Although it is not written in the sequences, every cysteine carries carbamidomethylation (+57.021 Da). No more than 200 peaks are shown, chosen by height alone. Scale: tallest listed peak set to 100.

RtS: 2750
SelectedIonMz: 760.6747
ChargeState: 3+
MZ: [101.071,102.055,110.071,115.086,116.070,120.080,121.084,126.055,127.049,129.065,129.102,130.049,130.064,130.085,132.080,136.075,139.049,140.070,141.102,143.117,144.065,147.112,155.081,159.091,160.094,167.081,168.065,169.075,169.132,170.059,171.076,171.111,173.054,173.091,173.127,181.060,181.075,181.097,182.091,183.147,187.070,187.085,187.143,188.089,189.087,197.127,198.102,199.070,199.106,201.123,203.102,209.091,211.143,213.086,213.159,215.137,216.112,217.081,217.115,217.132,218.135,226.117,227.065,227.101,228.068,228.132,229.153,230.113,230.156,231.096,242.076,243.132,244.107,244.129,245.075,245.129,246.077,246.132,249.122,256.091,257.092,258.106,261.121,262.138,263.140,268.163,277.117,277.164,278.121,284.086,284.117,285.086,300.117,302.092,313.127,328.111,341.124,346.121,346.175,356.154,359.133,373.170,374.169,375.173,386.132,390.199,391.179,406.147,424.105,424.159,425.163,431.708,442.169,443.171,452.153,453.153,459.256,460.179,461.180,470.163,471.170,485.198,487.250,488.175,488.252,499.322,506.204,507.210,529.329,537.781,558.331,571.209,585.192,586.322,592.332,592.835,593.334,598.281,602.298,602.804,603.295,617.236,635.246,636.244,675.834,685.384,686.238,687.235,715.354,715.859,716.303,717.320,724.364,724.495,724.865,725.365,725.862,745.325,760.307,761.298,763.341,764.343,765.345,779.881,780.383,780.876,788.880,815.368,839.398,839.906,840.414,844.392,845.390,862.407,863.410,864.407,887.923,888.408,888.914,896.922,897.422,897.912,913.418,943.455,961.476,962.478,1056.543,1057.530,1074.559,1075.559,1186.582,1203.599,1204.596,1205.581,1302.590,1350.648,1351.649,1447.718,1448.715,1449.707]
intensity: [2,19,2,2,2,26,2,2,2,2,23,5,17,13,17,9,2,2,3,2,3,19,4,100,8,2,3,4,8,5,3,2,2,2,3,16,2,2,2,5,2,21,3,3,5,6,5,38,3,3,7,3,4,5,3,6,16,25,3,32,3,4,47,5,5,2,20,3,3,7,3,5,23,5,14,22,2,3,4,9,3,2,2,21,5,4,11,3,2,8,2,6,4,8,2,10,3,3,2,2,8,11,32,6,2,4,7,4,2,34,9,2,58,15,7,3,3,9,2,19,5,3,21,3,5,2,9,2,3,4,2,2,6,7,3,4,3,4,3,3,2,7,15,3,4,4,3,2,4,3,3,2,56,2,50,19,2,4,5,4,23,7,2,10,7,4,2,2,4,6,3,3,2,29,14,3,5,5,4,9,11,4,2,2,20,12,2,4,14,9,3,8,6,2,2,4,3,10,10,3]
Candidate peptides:
1. EDGWDTEPFELVVKEDEDK - 99%
Chemical formula: C100H146N22O39
Theoretical neutral mass: 2279.0118 Da
Mass error: -4.2 ppm
Matched intensity: 70%
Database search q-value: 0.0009
Peptide ends: one end was not made by the enzyme
Stretches of unproven order: E1-D2, D5-T6
Ions assigned: 102.055 is a1; 120.080 is F immonium; 121.084 is F immonium 13C; 129.102 is y1-H2O; 130.085 is y1-NH3; 147.112 is y1; 159.091 is W immonium; 160.094 is W immonium 13C; 173.054 is int(DG); 187.085 is y3-H2O 2+; 199.106 is int(EP-CO); 203.102 is int(TE-CO); 209.091 is int(EP-H2O); 213.086 is int(TE-H2O); 213.159 is int(LV); 215.137 is int(EL-CO); 216.112 is int(GW-CO); 217.081 is a2; 217.115 is int(GW-CO) 13C; 217.132 is int(PF-CO); 218.135 is int(PF-CO) 13C; 227.065 is b2-H2O; 227.101 is int(EP); 228.068 is b2-H2O 13C; 231.096 is int(TE); 243.132 is int(EL); 244.107 is int(GW); 244.129 is y2-H2O; 245.075 is b2; 245.129 is int(PF); 246.077 is b2 13C; 246.132 is int(PF) 13C; 249.122 is int(FE-CO); 262.138 is y2; 263.140 is y2 13C; 277.117 is int(FE); 278.121 is int(FE) 13C; 284.086 is b3-H2O; 302.092 is b3; 328.111 is int(DTE-H2O); 346.121 is int(DTE); 359.133 is int(DGW); 373.170 is y3-H2O; 374.169 is int(EPF); 375.173 is int(EPF) 13C; 390.199 is int(FEL); 391.179 is y3; 431.708 is y7 2+; 443.171 is int(DTEP); 460.179 is a4; 461.180 is a4 13C; 470.163 is b4-H2O; 471.170 is b4-H2O 13C; 487.250 is int(PFEL); 488.175 is b4; 488.252 is int(PFEL) 13C; 506.204 is y4; 507.210 is y4 13C; 537.781 is y9 2+; 585.192 is b5-H2O; 586.322 is int(PFELV); 602.298 is y10 2+; 602.804 is y10 2+ 13C; 617.236 is y5-H2O; 635.246 is y5; 636.244 is y5 13C; 675.834 is y11 2+; 685.384 is int(PFELVV); 686.238 is b6-H2O; 715.354 is y12-H2O 2+; 715.859 is y12-H2O 2+ 13C; 724.364 is y12 2+; 724.865 is y12 2+ 13C; 725.365 is y12 2+ 13C2; 725.862 is y12 2+ 13C3; 745.325 is y6-H2O; 763.341 is y6; 764.343 is y6 13C; 765.345 is y6 13C2; 779.881 is y13-H2O 2+; 780.383 is y13-H2O 2+ 13C; 788.880 is y13 2+; 844.392 is y7-H2O; 845.390 is y7-H2O 13C; 862.407 is y7; 863.410 is y7 13C; 864.407 is y7 13C2; 887.923 is y15-H2O 2+; 888.408 is y15-NH3 2+; 888.914 is y15-NH3 2+ 13C; 896.922 is y15 2+; 897.422 is y15 2+ 13C; 961.476 is y8; 962.478 is y8 13C; 1056.543 is y9-H2O; 1057.530 is y9-NH3; 1074.559 is y9; 1075.559 is y9 13C; 1186.582 is y10-NH3; 1203.599 is y10; 1204.596 is y10 13C; 1447.718 is y12; 1448.715 is y12 13C; 1449.707 is y12 13C2

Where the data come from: Organism of origin: Saccharomycopsis capsularis. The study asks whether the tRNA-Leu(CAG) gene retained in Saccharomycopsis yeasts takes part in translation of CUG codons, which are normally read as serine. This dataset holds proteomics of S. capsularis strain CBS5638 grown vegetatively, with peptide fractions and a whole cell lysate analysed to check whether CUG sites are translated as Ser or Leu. Experimental condition: strain: CBS5638; material: cells; time: 3 days (vegetative growth); medium: YPD agar. Protease for the digest: trypsin. The instrument in this experiment was Q Exactive; ions were fragmented by HCD.